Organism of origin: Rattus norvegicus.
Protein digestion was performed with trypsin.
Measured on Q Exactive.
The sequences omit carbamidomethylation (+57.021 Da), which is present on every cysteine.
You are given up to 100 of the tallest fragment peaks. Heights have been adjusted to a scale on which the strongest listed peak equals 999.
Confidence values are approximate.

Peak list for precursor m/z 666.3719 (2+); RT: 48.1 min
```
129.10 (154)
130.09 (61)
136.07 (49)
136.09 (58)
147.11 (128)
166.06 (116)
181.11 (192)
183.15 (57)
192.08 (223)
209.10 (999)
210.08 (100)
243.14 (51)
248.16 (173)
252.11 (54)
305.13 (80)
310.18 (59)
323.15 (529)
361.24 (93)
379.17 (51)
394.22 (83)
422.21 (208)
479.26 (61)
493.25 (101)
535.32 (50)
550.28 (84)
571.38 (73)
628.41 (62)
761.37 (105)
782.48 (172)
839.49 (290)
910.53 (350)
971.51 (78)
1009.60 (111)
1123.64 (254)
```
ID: AHNVAGPGGPIITK (confidence 99%)
Chemical formula: C59H98N18O17; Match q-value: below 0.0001; From protein: Myosin-binding protein C, cardiac-type (Mybpc3, P56741); Measured neutral mass: 1330.729 Da; Order not fixed by the main ion series: A1-H2, P7-G8, P10-I11
Fragment annotation:
y(1) +K: 147.11
y(2) +T: 248.16
y(3) +I: 361.24
y(5) +PI: 571.38
y(6) +G: 628.41
y(8) +PG: 782.48
y(9) +G: 839.49
y(10) +A: 910.53
y(11) +V: 1009.60
y(12) +N: 1123.64
b(2) +AH: 209.10
b(3) +N: 323.15
b(4) +V: 422.21
b(5) +A: 493.25
b(6) +G: 550.28
b(9) +PGG: 761.37
b(11) +PI: 971.51
y(1)-H2O: 129.10
y(1)-NH3: 130.09
b(3)-H2O: 305.13
a(2): 181.11
a(4): 394.22
int. HN: 252.11
int. PGGPII: 535.32